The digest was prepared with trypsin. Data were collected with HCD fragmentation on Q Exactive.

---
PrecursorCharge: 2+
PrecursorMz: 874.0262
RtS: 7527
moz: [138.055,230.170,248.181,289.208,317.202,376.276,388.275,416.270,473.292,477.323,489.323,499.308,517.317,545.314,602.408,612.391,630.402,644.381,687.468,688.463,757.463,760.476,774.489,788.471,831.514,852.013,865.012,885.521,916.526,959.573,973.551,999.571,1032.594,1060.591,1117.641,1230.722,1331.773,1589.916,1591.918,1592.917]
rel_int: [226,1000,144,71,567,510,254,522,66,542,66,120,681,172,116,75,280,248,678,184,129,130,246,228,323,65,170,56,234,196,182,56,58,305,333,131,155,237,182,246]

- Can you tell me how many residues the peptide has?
  The peptide is 13 residues long.

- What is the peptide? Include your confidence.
  [TMT6plex]-SVTLGTQGSPITK[TMT6plex]
ID confidence: probable, 90%

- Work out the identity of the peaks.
  intact tag at 230.170; a1 at 289.208; b1 at 317.202; y1 at 376.276; a2 at 388.275; b2 at 416.270; y2 at 477.323; a3 at 489.323; b3-H2O at 499.308; b3 at 517.317; a4 at 602.408; b4-H2O at 612.391; b4 at 630.402; y5-NH3 at 757.463; a6 at 760.476; y5 at 774.489; b6 at 788.471; y6 at 831.514; p-H2O++ at 865.012; b7 at 916.526; y7 at 959.573; b8 at 973.551; a9 at 1032.594; b9 at 1060.591; y9 at 1117.641; y10 at 1230.722; y11 at 1331.773

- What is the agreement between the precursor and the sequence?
  Compared with the calculated m/z (874.0219), the error amounts to +4.9 ppm.